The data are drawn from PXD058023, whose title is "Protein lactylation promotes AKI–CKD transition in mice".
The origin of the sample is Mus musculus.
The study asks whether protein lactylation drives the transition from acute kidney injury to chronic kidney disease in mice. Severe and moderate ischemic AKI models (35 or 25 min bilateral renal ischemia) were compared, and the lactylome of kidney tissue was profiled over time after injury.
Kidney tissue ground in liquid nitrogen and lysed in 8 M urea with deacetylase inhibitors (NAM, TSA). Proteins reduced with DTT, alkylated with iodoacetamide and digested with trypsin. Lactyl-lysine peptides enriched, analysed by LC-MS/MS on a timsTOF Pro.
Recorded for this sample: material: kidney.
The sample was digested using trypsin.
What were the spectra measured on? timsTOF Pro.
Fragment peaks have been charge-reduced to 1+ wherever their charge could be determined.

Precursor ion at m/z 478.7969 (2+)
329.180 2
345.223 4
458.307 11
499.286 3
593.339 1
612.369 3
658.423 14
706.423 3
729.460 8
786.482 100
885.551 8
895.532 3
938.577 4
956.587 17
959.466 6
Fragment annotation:
ion	m/z
int(GAK[+72.0211])	329.180
y3	345.223
y4	458.307
b5	499.286
b6	612.369
y5	658.423
y6	729.460
y7	786.482
y8	885.551
p	956.587
Best candidate: AVGAK[+72.0211]LGLR (75%)
Precursor neutral mass: 955.579 Da